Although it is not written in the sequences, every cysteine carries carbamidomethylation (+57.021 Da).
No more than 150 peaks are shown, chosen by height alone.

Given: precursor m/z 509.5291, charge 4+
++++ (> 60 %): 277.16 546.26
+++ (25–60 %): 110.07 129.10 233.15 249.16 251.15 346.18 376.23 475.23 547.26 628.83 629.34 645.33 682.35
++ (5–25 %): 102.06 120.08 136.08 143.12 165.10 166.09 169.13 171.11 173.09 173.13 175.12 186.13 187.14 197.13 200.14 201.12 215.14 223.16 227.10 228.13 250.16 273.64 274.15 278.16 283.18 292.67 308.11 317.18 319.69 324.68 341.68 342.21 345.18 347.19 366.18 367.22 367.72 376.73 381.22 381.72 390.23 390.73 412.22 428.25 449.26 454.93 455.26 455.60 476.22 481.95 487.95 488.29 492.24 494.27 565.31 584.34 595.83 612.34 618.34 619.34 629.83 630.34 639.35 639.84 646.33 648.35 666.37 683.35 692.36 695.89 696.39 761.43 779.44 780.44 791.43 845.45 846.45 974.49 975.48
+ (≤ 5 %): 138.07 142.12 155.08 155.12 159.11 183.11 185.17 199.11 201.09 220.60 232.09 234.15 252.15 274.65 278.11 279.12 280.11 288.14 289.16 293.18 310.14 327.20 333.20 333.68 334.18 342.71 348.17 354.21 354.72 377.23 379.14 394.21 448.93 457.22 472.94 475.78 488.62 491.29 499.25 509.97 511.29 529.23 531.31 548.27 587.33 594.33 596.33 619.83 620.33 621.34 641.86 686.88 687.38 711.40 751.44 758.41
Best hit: HLDKATLPGKESIVAEGNR, 0.99
Elemental formula: C87H147N27O29
Explained intensity: 51%
Backbone bonds with an ion: 15 of 18
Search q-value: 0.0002
Source protein: Uncharacterized protein (Mp_4g05140, A0AAF6B6J3)
Organism: Marchantia polymorpha
Order taken from the database: H1-L2, P8-K10
Labelled peaks: imm E at 102.06, imm H at 110.07, int. VA-CO at 143.12, int. PG at 155.08, int. VA at 171.11, int. AT at 173.09, int. SI-CO at 173.13, y1 at 175.12, int. SI-H2O at 183.11, int. GK at 186.13, int. TL-CO at 187.14, int. TL-H2O at 197.13, int. KA at 200.14, int. AE at 201.09, int. SI at 201.12, int. TL at 215.14, a2 at 223.16, b2 at 251.15, b2+i at 252.15, y5²⁺ at 273.64, b5-H2O²⁺ at 274.15, b5-H2O²⁺+i at 274.65, y2 at 289.16, b6-H2O²⁺ at 324.68, b6²⁺ at 333.68, int. KES at 345.18, y3 at 346.18, y3+i at 347.19, b3-H2O at 348.17, b3 at 366.18, b7-H2O²⁺ at 381.22, b7-H2O²⁺+i at 381.72, int. PGKE at 412.22, int. LDKA at 428.25, y4-H2O at 457.22, y4 at 475.23, b4 at 494.27, int. PGKES at 499.25, b10²⁺ at 531.31, y5 at 546.26, y5+i at 547.26, b5 at 565.31, b11²⁺ at 595.83, b11²⁺+i at 596.33, int. PGKESI at 612.34, y12-H2O²⁺ at 619.83, y12-H2O²⁺+i at 620.33, y12²⁺ at 628.83, y12²⁺+i at 629.34, y12²⁺+2i at 629.83, y12²⁺+3i at 630.34, b12²⁺ at 639.35, b12²⁺+i at 639.84, y6 at 645.33, y6+i at 646.33, b6-H2O at 648.35, b13-H2O²⁺ at 686.88, b13-H2O²⁺+i at 687.38, b13²⁺ at 695.89, b13²⁺+i at 696.39, a7 at 751.44, y7 at 758.41, b7-H2O at 761.43, b7 at 779.44, b7+i at 780.44, y8 at 845.45, y8+i at 846.45, y9 at 974.49, y9+i at 975.48

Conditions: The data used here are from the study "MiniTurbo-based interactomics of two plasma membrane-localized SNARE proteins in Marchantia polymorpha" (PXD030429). Organism of origin: Marchantia polymorpha. Streptavidin or Myc-Trap pulldown, on-bead trypsin digestion, stage-tip desalting; nanoLC C18 (EASY-nLC) coupled to Q Exactive (Plus), DDA Top10/Top15 HCD. Protease: trypsin. Fragmentation was carried out by HCD, with Q Exactive as the instrument.